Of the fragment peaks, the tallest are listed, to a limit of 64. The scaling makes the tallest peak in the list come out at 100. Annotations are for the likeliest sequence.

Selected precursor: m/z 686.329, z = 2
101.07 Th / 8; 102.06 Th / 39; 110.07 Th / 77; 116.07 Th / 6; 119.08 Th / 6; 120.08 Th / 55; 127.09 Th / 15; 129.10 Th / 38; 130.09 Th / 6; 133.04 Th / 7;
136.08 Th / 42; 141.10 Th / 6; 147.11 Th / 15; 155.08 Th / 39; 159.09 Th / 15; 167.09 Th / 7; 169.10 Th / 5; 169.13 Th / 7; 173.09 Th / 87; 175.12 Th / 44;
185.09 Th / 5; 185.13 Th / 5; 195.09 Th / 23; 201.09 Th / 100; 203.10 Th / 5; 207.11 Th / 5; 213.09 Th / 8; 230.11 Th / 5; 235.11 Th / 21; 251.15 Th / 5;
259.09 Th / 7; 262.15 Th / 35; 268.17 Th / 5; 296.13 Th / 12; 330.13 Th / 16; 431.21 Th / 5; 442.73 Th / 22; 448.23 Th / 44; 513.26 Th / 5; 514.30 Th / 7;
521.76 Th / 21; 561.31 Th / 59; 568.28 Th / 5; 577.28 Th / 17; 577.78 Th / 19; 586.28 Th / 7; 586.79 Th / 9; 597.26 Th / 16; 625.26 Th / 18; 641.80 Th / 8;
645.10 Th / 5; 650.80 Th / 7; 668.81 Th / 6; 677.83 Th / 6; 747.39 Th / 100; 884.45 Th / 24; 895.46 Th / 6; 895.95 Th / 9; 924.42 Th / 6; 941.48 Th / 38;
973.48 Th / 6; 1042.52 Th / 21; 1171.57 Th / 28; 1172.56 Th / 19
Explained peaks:
- 102.06: immonium E
- 110.07: immonium H
- 159.09: immonium W
- 167.09: internal GH-CO
- 173.09: a2
- 175.12: y1
- 195.09: internal GH
- 201.09: b2
- 259.09: internal EE
- 262.15: y2
- 296.13: internal TGH
- 330.13: b3
- 431.21: y3-NH3
- 442.73: y6(2+)
- 448.23: y3
- 521.76: y8(2+)
- 561.31: y4
- 577.28: y9-H2O(2+)
- 577.78: y9-NH3(2+)
- 586.28: y9(2+)
- 586.79: y9(2+) M+1
- 597.26: a6
- 625.26: b6
- 641.80: y10-H2O(2+)
- 650.80: y10(2+)
- 747.39: y5
- 884.45: y6
- 924.42: b8
- 941.48: y7
- 1042.52: y8
- 1171.57: y9
Suggested sequence: AEETGHWLWSR
Match probability: 99%
Competing matches: nothing close
Modified residues: none | Elemental formula: C62H86N18O18 | Theoretical neutral mass: 1370.6367 Da | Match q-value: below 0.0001 | Measured neutral mass: 1370.643 Da | Order taken from the database: none

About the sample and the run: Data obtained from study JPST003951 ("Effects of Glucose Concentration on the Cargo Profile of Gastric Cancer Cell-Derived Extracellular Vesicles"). Material from Mus musculus was analysed. The sample: strain: GAN-KP gastric cancer cells; material: extracellular vesicles from conditioned medium. Protein cleavage by trypsin. Note that the instrument was Q Exactive.